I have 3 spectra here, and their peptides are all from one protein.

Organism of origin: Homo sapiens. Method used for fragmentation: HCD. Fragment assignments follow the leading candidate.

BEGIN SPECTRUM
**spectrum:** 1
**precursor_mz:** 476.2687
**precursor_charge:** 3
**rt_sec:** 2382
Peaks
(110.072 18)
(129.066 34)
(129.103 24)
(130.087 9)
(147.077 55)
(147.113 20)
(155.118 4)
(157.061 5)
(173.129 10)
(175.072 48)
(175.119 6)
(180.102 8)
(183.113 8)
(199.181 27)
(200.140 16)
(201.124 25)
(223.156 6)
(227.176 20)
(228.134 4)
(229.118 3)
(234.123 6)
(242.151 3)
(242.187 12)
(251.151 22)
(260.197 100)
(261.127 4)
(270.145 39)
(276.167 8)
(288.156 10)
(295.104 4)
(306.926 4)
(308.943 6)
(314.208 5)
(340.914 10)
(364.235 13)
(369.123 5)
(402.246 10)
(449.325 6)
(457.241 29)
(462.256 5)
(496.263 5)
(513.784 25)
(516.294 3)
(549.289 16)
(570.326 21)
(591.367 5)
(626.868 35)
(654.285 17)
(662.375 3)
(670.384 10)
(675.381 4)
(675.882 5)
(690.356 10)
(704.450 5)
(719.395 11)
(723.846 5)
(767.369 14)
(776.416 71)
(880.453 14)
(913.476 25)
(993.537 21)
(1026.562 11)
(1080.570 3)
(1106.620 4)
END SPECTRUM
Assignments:
| m/z | ion |
|---|---|
| 110.072 | H immonium |
| 129.103 | y_1-H2O |
| 130.087 | y_1-NH3 |
| 147.077 | a_2 |
| 147.113 | y_1 |
| 157.061 | b_2-H2O |
| 173.129 | internal-SL-CO |
| 175.072 | b_2 |
| 183.113 | internal-SL-H2O |
| 199.181 | internal-LI-CO |
| 201.124 | internal-SL |
| 223.156 | internal-LH-CO |
| 227.176 | internal-LI |
| 228.134 | internal-GGL |
| 229.118 | internal-DL |
| 242.187 | y_2-H2O |
| 251.151 | internal-LH |
| 260.197 | y_2 |
| 270.145 | b_3-H2O |
| 288.156 | b_3 |
| 314.208 | internal-SLI |
| 364.235 | internal-ILH |
| 457.241 | y_9²⁺ |
| 462.256 | y_4 |
| 513.784 | y_10²⁺ |
| 549.289 | y_5 |
| 570.326 | y_11²⁺ |
| 626.868 | y_12²⁺ |
| 662.375 | y_6 |
| 670.384 | y_13²⁺ |
| 719.395 | y_7 |
| 776.416 | y_8 |
| 913.476 | y_9 |
| 1026.562 | y_10 |
Best candidate: SSLILHGGLSSDLK, probability 99%

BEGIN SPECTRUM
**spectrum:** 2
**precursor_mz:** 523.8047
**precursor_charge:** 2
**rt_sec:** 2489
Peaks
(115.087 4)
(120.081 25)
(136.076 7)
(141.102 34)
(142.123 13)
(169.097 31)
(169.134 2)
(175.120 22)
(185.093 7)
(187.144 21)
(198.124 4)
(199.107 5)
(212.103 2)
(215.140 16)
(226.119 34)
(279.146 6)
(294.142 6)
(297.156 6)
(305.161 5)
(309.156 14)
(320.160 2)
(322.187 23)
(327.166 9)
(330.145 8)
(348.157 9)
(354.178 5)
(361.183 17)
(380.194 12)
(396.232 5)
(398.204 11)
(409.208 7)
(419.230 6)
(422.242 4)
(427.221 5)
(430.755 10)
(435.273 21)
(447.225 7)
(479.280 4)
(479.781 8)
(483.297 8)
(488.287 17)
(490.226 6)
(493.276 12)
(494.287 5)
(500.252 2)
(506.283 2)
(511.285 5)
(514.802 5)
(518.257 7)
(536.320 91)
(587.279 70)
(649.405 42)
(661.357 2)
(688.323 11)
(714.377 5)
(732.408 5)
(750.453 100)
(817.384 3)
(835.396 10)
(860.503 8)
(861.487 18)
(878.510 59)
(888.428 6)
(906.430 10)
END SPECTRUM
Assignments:
| m/z | ion |
|---|---|
| 120.081 | F immonium |
| 141.102 | a_2 |
| 169.097 | b_2 |
| 175.120 | y_1 |
| 187.144 | internal-TI-CO |
| 198.124 | internal-PQ-CO |
| 215.140 | internal-TI |
| 226.119 | internal-PQ |
| 279.146 | b_3-H2O |
| 297.156 | b_3 |
| 305.161 | y_2-NH3 |
| 309.156 | internal-PQT-H2O |
| 322.187 | y_2 |
| 327.166 | internal-PQT |
| 380.194 | b_4-H2O |
| 398.204 | b_4 |
| 430.755 | y_7-H2O²⁺ |
| 435.273 | y_3 |
| 479.280 | y_8-H2O²⁺ |
| 483.297 | a_5 |
| 488.287 | y_8²⁺ |
| 493.276 | b_5-H2O |
| 511.285 | b_5 |
| 514.802 | prec-H2O²⁺ |
| 536.320 | y_4 |
| 649.405 | y_5 |
| 750.453 | y_6 |
| 860.503 | y_7-H2O |
| 861.487 | y_7-NH3 |
| 878.510 | y_7 |
Best candidate: APQTITIFR, probability 99%

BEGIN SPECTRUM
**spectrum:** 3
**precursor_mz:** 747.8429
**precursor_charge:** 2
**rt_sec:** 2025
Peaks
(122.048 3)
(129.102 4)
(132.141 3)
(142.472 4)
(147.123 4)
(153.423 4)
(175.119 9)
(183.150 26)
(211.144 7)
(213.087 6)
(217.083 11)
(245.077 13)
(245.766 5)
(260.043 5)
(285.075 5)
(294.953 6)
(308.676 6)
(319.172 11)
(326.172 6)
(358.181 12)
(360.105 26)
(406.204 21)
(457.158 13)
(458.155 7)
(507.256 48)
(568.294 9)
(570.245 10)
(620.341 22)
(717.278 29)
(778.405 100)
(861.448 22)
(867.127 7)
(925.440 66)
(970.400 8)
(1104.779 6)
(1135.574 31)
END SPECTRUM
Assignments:
| m/z | ion |
|---|---|
| 175.119 | y_1 |
| 183.150 | internal-PI-CO |
| 211.144 | internal-PI |
| 213.087 | internal-DP |
| 217.083 | a_2 |
| 245.077 | b_2 |
| 319.172 | y_3 |
| 326.172 | internal-DPI |
| 358.181 | internal-PIM(ox) |
| 360.105 | b_3 |
| 406.204 | y_4 |
| 457.158 | b_4 |
| 507.256 | y_5 |
| 568.294 | y_11²⁺ |
| 570.245 | b_5 |
| 620.341 | y_6 |
| 717.278 | b_6 |
| 778.405 | y_8 |
| 861.448 | y_9-CH4SO |
| 925.440 | y_9 |
| 1135.574 | y_11 |
Best candidate: DEDPIM(ox)GTITSGSR, probability 99%

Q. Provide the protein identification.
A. Sialic acid-binding Ig-like lectin 5 (SIGLEC5, O15389).

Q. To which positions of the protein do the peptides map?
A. APQTITIFR (235-243), SSLILHGGLSSDLK (394-407), DEDPIMGTITSGSR (478-491).

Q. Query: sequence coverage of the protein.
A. Covered: 37 of 551 residues = 7%.